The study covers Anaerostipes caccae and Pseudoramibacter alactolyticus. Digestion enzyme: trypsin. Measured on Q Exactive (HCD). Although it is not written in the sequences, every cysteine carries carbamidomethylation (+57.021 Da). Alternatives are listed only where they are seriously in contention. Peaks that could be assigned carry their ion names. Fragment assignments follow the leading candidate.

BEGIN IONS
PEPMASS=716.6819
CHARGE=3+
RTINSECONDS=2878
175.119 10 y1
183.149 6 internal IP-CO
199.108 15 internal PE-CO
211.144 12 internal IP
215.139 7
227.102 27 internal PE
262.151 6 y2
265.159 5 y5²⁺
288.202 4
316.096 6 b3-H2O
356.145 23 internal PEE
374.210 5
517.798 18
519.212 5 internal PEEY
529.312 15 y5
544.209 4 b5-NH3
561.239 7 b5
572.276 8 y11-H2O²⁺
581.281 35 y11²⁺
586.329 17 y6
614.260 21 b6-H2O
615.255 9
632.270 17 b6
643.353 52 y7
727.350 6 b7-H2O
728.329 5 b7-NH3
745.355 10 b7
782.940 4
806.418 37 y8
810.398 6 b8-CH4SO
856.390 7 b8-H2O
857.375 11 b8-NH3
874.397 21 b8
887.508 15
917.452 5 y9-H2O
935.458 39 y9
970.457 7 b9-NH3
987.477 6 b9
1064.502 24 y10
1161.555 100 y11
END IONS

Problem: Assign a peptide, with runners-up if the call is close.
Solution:
1. EM[+15.9949]GLNALEIPEEYGGPGLSR, probability 99%